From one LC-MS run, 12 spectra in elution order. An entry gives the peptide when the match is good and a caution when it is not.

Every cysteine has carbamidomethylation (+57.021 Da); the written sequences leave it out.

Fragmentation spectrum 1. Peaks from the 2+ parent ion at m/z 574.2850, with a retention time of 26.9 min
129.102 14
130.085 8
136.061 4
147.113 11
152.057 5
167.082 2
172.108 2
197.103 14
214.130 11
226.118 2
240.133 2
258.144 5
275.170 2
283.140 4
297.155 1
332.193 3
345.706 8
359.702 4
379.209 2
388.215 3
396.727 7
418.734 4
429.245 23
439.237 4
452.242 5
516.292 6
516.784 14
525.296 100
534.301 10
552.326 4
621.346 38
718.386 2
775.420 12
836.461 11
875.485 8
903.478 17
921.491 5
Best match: GRPQLS(+79.97)PGQK (99%)
Monoisotopic mass: 1146.5547 Da
Annotation: 525.296 = p-H3PO4++ | 621.346 = b6-H3PO4+ | 429.245 = y4+ | 903.478 = b9-H3PO4+ | 129.102 = y1-H2O+ | 197.103 = b2-NH3+ | 775.420 = b8-H3PO4+ | 214.130 = b2+ | 147.113 = y1+ | 836.461 = y8-H3PO4+ | 130.085 = y1-NH3+ | 258.144 = y2-NH3+ | 452.242 = b9-H3PO4++ | 283.140 = internal PGQ | 552.326 = b5+ | 439.237 = b4+ | 418.734 = y8-H3PO4++ | 359.702 = b7-H3PO4++ | 388.215 = b8-H3PO4++ | 332.193 = y3+ | 226.118 = internal PQ | 275.170 = y2+

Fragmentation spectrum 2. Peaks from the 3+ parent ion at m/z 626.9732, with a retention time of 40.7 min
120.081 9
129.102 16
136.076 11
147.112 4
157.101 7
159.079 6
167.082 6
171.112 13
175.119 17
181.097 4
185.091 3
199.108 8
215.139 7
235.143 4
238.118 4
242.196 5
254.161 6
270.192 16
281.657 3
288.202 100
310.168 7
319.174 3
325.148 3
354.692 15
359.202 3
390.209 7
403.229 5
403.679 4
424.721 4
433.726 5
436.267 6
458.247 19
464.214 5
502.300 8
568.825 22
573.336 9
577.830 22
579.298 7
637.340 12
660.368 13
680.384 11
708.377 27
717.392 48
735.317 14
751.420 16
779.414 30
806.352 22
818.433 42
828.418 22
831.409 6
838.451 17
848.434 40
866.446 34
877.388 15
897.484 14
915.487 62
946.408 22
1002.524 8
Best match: RLPS(+79.97)GSGAASPTGSAVDIR (60%) or RLPSGS(+79.97)GAASPTGSAVDIR (40%)
Annotation, assuming the first: 288.202 = y2+ | 915.487 = y9+ | 717.392 = y7+ | 818.433 = y8+ | 866.446 = b10-H3PO4+ | 779.414 = b9-H3PO4+ | 708.377 = b8-H3PO4+ | 806.352 = b8+ | 946.408 = b10-H2O+ | 458.247 = y9++ | 175.119 = y1+ | 270.192 = b2+ | 877.388 = b9+ | 354.692 = b8-H3PO4++ | 897.484 = y9-H2O+ | 735.317 = b7+ | 171.112 = internal AV | 660.368 = y6+ | 637.340 = b7-H3PO4+ | 573.336 = y5+ | 1002.524 = y10+ | 502.300 = y4+ | 199.108 = internal PT | 390.209 = b9-H3PO4++ | 436.267 = b4-H3PO4+ | 167.082 = internal SP-H2O | 433.726 = b10-H3PO4++ | 403.229 = y3+ | 242.196 = a2+ | 181.097 = internal PT-H2O | 403.679 = b8++ | 319.174 = b7-H3PO4++ | 185.091 = internal SP

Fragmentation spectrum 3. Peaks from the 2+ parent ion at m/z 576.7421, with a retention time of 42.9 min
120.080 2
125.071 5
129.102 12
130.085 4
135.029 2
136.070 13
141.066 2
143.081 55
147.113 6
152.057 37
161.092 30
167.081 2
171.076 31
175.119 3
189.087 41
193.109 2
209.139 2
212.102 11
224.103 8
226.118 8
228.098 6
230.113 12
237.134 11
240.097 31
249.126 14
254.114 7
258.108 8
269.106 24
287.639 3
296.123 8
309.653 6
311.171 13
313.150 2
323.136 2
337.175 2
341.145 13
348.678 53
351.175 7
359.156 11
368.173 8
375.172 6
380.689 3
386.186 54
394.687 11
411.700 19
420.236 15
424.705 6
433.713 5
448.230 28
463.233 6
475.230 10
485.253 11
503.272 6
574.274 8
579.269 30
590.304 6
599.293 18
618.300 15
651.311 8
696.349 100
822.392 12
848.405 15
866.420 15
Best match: STS(+79.97)TPNVHMV (65%) or STST(+79.97)PNVHMV (35%)
Annotation, assuming the first: 696.349 = y6+ | 386.186 = y3+ | 348.678 = y6++ | 189.087 = b2+ | 171.076 = b2-H2O+ | 579.269 = internal PNVHM | 161.092 = a2+ | 448.230 = internal PNVH | 269.106 = internal HM | 599.293 = y5+ | 866.420 = y8-H3PO4+ | 249.126 = y2+ | 311.171 = internal PNV | 212.102 = internal PN | 485.253 = y4+ | 359.156 = b4-H3PO4+ | 237.134 = internal VH | 368.173 = y3-H2O+ | 258.108 = b3-H3PO4+ | 351.175 = internal NVH | 433.713 = y8-H3PO4++ | 313.150 = internal TPN | 209.139 = internal VH-CO

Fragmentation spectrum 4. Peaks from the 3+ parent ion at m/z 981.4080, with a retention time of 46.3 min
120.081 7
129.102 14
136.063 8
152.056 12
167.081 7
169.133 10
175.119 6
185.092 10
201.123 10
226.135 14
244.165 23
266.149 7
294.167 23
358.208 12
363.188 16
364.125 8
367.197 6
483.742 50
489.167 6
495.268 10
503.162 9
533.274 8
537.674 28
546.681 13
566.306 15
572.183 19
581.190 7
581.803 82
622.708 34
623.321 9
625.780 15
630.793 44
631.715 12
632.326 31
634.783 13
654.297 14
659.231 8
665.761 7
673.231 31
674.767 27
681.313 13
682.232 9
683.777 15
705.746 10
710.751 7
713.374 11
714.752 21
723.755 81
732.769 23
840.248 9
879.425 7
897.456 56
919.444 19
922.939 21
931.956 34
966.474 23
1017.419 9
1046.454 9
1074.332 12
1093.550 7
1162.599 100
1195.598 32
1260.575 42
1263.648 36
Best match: RHS(+79.97)S(+79.97)ETFSSTTTVTPVS(+79.97)PSFAHNPK (80%) or RHS(+79.97)SET(+79.97)FSSTTTVTPVS(+79.97)PSFAHNPK (5%)
Annotation, assuming the first: 1162.599 = y11-H3PO4+ | 581.803 = y11-H3PO4++ | 897.456 = y8+ | 483.742 = y9-H3PO4++ | 630.793 = y11++ | 1260.575 = y11+ | 1263.648 = y12-H3PO4+ | 632.326 = y12-H3PO4++ | 537.674 = b8-H2O++ | 294.167 = b2+ | 244.165 = y2+ | 966.474 = y9-H3PO4+ | 732.769 = b12-H2O++ | 363.188 = b3-H3PO4+ | 566.306 = y5+ | 129.102 = y1-H2O+ | 654.297 = internal PSFAHN | 681.313 = y12++ | 546.681 = b8++ | 358.208 = y3+ | 631.715 = b10-H2O++ | 713.374 = y6+ | 185.092 = internal PS | 201.123 = internal TV | 495.268 = y4+ | 840.248 = b6-H2O+ | 503.162 = b7++ | 682.232 = b11-H2O++ | 364.125 = internal PVS(+79.97) | 659.231 = b5-H3PO4+ | 533.274 = y10-H3PO4++ | 120.081 = immonium F | 167.081 = internal PS-H2O | 581.190 = b9-H2O++

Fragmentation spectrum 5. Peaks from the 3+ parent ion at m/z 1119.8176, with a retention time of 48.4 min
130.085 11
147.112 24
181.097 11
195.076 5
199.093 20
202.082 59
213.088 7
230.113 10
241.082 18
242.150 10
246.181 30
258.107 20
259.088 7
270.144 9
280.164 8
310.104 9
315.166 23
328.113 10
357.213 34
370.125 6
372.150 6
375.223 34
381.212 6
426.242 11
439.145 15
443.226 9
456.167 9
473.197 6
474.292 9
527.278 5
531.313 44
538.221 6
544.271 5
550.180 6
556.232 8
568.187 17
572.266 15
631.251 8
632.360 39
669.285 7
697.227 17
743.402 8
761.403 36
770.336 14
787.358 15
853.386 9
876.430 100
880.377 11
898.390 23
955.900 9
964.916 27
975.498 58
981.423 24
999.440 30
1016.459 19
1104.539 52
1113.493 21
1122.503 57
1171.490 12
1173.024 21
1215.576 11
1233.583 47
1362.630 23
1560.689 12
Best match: SNIQENTQTPTVQEES(+79.97)EEEEVDETGVEVK (80%) or SNIQENTQTPT(+79.97)VQEESEEEEVDETGVEVK (15%)
Annotation, assuming the first: 876.430 = y8+ | 202.082 = b2+ | 975.498 = y9+ | 1122.503 = y20-H3PO4++ | 1104.539 = y10+ | 1233.583 = y11+ | 531.313 = y5+ | 632.360 = y6+ | 761.403 = y7+ | 375.223 = y3+ | 357.213 = y3-H2O+ | 999.440 = b9-NH3+ | 246.181 = y2+ | 147.112 = y1+ | 1362.630 = y12+ | 898.390 = b8-NH3+ | 315.166 = b3+ | 1173.024 = y21-H3PO4++ | 258.107 = internal QE | 1016.459 = b9+ | 787.358 = b7+ | 572.266 = b5+ | 770.336 = b7-NH3+ | 1560.689 = y14-H3PO4+ | 1171.490 = y20++ | 1215.576 = y11-H2O+ | 130.085 = y1-NH3+ | 242.150 = internal IQ | 230.113 = internal TQ | 443.226 = b4+ | 474.292 = y4+ | 669.285 = b6-NH3+ | 372.150 = internal QEN | 473.197 = internal QENT | 544.271 = a5+

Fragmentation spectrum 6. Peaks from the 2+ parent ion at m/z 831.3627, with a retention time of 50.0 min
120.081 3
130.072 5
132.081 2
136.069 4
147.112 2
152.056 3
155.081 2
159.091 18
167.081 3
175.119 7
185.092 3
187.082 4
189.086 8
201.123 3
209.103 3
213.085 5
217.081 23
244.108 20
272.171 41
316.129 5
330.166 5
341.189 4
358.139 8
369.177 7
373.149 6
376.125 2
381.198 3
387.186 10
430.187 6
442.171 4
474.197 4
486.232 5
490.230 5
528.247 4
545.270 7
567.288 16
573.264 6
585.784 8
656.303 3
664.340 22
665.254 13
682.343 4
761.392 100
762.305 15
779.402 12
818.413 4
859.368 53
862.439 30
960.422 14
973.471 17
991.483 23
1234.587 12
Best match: SEIGWETPPPES(+79.97)PR (99%)
Monoisotopic mass: 1660.7134 Da
Annotation: 761.392 = y7-H3PO4+ | 859.368 = y7+ | 272.171 = y2+ | 862.439 = y8-H3PO4+ | 991.483 = y9-H3PO4+ | 217.081 = b2+ | 664.340 = y6-H3PO4+ | 244.108 = internal GW | 159.091 = immonium W | 567.288 = y5-H3PO4+ | 960.422 = y8+ | 1234.587 = y11-H3PO4+ | 387.186 = b4+ | 189.086 = a2+ | 369.177 = b4-H2O+ | 545.270 = a5+ | 175.119 = y1+ | 430.187 = y7++ | 573.264 = b5+ | 373.149 = internal GWE | 316.129 = internal WE | 330.166 = b3+ | 486.232 = internal EIGW | 474.197 = internal GWET | 341.189 = y3-H3PO4+ | 381.198 = y7-H3PO4++

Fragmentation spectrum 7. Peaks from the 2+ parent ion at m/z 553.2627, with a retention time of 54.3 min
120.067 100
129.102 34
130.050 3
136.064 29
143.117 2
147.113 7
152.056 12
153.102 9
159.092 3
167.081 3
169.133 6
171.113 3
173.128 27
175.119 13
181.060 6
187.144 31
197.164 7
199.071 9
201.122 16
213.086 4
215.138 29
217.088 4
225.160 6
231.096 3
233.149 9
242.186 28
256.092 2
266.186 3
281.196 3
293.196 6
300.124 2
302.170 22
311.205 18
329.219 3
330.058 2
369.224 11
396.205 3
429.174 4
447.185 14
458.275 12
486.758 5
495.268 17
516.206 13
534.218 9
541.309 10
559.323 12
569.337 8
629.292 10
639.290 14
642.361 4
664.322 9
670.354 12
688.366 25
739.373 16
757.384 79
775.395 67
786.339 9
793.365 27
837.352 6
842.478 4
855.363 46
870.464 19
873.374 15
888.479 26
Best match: KLS(+79.97)FTESLT (85%) or KLSFT(+79.97)ESLT (15%)
Monoisotopic mass: 1104.5104 Da
Annotation, assuming the first: 120.067 = y1+ | 775.395 = b7-H3PO4+ | 855.363 = b7-H2O+ | 215.138 = y2-H2O+ | 242.186 = b2+ | 173.128 = internal SL-CO | 888.479 = b8-H3PO4+ | 688.366 = b6-H3PO4+ | 302.170 = y3-H2O+ | 311.205 = b3-H3PO4+ | 201.122 = internal SL | 873.374 = b7+ | 639.290 = b5-H2O+ | 559.323 = b5-H3PO4+ | 458.275 = b4-H3PO4+ | 233.149 = y2+ | 786.339 = b6+ | 225.160 = b2-NH3+ | 213.086 = internal TE-H2O | 231.096 = internal TE

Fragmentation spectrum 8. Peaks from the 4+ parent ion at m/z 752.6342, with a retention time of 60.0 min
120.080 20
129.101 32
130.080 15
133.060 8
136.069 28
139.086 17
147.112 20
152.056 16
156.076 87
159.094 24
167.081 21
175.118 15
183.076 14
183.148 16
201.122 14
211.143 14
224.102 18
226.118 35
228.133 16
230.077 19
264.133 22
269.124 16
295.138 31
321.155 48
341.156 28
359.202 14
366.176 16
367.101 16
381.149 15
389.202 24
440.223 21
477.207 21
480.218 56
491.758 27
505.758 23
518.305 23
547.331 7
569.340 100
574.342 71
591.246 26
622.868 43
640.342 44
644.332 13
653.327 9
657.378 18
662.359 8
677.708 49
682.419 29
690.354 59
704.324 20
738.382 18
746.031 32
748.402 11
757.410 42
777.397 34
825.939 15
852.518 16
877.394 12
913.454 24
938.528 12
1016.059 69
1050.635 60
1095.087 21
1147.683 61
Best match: QAS(+79.97)PQNLGTPGLLHPQTSPLLHSLVGQH (90%)
Monoisotopic mass: 3006.5077 Da
Annotation: 156.076 = y1+ | 1016.059 = y19++ | 677.708 = y19+++ | 640.342 = y6+ | 757.410 = y14++ | 777.397 = y7+ | 341.156 = y3+ | 389.202 = y7++ | 518.305 = internal PGLLH | 440.223 = y4+ | 1095.087 = y21++ | 366.176 = b4-H3PO4+ | 367.101 = b3+ | 269.124 = b3-H3PO4+ | 825.939 = y15++ | 183.076 = b2-NH3+ | 748.402 = y14-H2O++

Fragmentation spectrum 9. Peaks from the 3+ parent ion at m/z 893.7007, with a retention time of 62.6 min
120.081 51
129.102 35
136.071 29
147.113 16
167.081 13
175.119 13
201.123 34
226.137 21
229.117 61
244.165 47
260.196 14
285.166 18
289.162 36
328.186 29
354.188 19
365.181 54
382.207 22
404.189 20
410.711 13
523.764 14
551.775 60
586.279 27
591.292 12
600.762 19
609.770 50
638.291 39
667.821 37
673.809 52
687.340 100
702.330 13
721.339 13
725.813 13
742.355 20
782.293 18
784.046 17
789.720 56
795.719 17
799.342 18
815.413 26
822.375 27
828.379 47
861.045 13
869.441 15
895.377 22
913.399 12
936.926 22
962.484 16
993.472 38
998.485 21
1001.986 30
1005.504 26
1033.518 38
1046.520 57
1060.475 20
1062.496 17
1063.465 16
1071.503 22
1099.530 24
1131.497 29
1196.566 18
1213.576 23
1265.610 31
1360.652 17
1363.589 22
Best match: RQS(+79.97)FGGSLFAYS(+79.97)PGGAHGMLSS(+79.97)PK (60%) or RQS(+79.97)FGGSLFAYS(+79.97)PGGAHGMLS(+79.97)SPK (15%) or RQS(+79.97)FGGSLFAY(+79.97)SPGGAHGMLSS(+79.97)PK (5%) or RQSFGGS(+79.97)LFAYS(+79.97)PGGAHGMLSS(+79.97)PK (5%)
Annotation, assuming the first: 120.081 = immonium F | 609.770 = y12++ | 244.165 = y2+ | 1033.518 = b10-H3PO4+ | 129.102 = y1-H2O+ | 1131.497 = b10+ | 815.413 = b8-H3PO4+ | 895.377 = b8-H2O+ | 1363.589 = b12-H3PO4+ | 354.188 = b3-H3PO4+ | 600.762 = y12-H2O++ | 285.166 = b2+ | 799.342 = y7+ | 782.293 = b7-H2O+ | 962.484 = b9-H3PO4+ | 147.113 = y1+ | 725.813 = y14-H3PO4++ | 702.330 = b7-H3PO4+ | 861.045 = p-H3PO4+++ | 913.399 = b8+

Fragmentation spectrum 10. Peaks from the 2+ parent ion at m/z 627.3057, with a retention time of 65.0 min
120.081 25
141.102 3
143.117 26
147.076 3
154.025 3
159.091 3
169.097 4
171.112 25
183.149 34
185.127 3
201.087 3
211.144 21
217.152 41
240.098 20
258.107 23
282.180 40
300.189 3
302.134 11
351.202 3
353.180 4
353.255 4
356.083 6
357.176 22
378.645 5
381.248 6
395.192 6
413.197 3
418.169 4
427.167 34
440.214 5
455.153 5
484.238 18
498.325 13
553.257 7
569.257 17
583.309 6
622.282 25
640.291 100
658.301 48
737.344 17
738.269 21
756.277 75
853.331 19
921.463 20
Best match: S(+79.97)STVTEAPIAVV (45%) or SS(+79.97)TVTEAPIAVV (25%) or SST(+79.97)VTEAPIAVV (10%)
Annotation, assuming the first: 756.277 = b7+ | 658.301 = b7-H3PO4+ | 217.152 = y2+ | 282.180 = internal API | 258.107 = b3-H3PO4+ | 357.176 = b4-H3PO4+ | 738.269 = b7-H2O+ | 853.331 = b8+ | 498.325 = y5+ | 302.134 = internal TEA | 356.083 = b3+ | 381.248 = internal PIAV | 455.153 = b4+

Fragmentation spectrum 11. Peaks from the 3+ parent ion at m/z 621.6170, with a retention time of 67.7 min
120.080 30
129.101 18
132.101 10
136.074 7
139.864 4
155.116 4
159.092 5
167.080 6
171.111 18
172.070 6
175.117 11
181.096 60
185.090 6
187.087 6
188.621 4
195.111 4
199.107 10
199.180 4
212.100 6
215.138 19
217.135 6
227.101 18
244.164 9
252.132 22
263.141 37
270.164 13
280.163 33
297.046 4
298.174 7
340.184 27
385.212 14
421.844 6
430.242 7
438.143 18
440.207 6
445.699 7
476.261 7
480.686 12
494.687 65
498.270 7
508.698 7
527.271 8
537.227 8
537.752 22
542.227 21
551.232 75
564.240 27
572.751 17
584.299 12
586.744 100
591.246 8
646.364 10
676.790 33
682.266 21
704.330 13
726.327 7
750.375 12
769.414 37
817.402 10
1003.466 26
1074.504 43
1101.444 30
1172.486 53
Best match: S(+79.97)HSTHMNILAPTVMMI (70%) or SHS(+79.97)THMNILAPTVMMI (15%) or SHST(+79.97)HMNILAPTVMMI (5%)
Annotation, assuming the first: 586.744 = b10++ | 551.232 = b9++ | 494.687 = b8++ | 181.096 = internal PT-H2O | 1172.486 = b10+ | 1074.504 = b10-H3PO4+ | 263.141 = y2+ | 676.790 = b12-H2O++ | 280.163 = internal PTV-H2O | 1101.444 = b9+ | 1003.466 = b9-H3PO4+ | 537.752 = b10-H3PO4++ | 542.227 = b9-H2O++ | 171.111 = internal PT-CO | 438.143 = b7++ | 199.107 = internal PT | 132.101 = y1+ | 726.327 = b13-H2O++ | 298.174 = internal PTV | 445.699 = b8-H3PO4++

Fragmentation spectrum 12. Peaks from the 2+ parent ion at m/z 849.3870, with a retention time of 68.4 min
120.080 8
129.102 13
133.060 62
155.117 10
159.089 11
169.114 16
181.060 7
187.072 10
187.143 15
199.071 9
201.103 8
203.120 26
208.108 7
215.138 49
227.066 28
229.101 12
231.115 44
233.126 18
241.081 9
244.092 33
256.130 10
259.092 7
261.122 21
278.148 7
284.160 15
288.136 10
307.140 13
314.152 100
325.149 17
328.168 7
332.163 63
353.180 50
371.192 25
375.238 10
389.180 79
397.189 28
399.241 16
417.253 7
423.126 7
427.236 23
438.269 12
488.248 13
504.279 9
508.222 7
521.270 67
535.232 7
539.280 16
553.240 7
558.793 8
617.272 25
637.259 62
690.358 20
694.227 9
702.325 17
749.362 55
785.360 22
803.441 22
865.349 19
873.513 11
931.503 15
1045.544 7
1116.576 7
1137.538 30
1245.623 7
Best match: VMTIPYQPMPASS(+79.97)PV (85%) or VMTIPYQPMPAS(+79.97)SPV (5%)
Monoisotopic mass: 1696.7606 Da
Annotation, assuming the first: 314.152 = b3-H2O+ | 389.180 = internal PYQ | 332.163 = b3+ | 637.259 = y6+ | 215.138 = y2+ | 231.115 = b2+ | 397.189 = internal PMPA | 203.120 = a2+ | 371.192 = y4-H3PO4+ | 617.272 = internal PYQPM | 427.236 = b4-H2O+ | 865.349 = y8+ | 539.280 = y6-H3PO4+ | 284.160 = y3-H3PO4+ | 256.130 = internal PAS | 423.126 = internal PASS(+79.97)

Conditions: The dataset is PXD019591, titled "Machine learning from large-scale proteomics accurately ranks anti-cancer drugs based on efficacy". This one is from Homo sapiens. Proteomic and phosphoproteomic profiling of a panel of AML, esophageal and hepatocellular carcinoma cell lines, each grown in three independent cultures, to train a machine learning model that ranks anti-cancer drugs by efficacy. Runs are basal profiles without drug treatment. Sample details: material: cancer cell line. Protease: trypsin. Data were collected on Q Exactive Plus.